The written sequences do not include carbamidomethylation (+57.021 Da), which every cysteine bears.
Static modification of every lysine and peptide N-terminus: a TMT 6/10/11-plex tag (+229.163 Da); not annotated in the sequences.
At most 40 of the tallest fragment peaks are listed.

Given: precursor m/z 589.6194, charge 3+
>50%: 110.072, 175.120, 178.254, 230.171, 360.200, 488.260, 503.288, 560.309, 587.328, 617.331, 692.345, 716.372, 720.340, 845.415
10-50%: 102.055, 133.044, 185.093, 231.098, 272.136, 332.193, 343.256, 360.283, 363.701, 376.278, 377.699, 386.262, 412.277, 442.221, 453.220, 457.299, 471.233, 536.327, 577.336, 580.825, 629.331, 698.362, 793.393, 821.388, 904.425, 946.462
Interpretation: LCGCTTEEVQANR
ID confidence: 99%
Molecular formula: C67[13C]4H120N21[15N]O26S2
Calculated mass: 1765.8290 Da
Error: +4.2 ppm
Intensity explained: 64%
Bonds covered: 11 of 12
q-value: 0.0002
Protein: Bifunctional NAD(P)H-hydrate repair enzyme (nnrD, B8G279)
Position in protein: 398-410
Order taken from the database: A11-N12
Marked peaks: 102.06 imm E, 133.04 imm C(cam), 175.12 y1, 230.17 whole tag, 231.10 int TE, 272.14 y2-NH3, 343.26 b1, 360.20 y3, 471.23 y4-NH3, 488.26 y4, 503.29 b2, 560.31 b3, 587.33 y5, 692.35 a4, 698.36 y6-H2O, 716.37 y6, 720.34 b4, 793.39 a5, 821.39 b5, 845.42 y7, 904.43 b6-H2O, 946.46 y8

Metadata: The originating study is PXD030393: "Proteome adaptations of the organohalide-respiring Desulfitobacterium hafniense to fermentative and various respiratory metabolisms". Sample source (organism): Desulfitobacterium hafniense DCB-2. Recorded for this sample: strain: DCB-2; material: cells; extract: OFF-Gel peptide fraction; fraction: 02. Cleaved with trypsin. Mass spectrometer: Orbitrap Fusion Lumos. Fragmentation method: HCD.